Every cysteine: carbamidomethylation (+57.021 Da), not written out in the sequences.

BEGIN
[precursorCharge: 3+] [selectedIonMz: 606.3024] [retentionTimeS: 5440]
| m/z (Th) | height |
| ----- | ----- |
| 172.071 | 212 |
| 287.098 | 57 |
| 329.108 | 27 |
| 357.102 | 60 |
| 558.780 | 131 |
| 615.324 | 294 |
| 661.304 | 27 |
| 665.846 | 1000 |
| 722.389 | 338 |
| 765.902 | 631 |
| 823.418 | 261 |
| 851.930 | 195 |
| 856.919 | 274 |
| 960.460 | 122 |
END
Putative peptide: NGDSLTLRPEGTAACVR [99%]
Modifications: only the fixed ones; Mass error: -2.4 ppm; Explained intensity: 91%; Taxon: Pseudomonas putida; Neutral mass: 1815.885 Da; Order taken from the database: P9-R17
Annotated peaks: 172.071 b2, 287.098 b3, 357.102 b4-NH3, 558.780 y10^2+, 615.324 y11^2+, 665.846 y12^2+, 722.389 y13^2+, 765.902 y14^2+, 823.418 y15^2+, 851.930 y16^2+, 960.460 y9

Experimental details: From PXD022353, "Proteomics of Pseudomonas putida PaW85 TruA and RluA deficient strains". The analysed material came from Pseudomonas putida KT2440. Conditions of this sample: strain: PaW85 (KT2440 isogenic); material: whole cells; genotype: wild type; medium: M9 glucose + casamino acids; time: mid-log phase. Enzyme: trypsin. Data acquired on LTQ Orbitrap XL.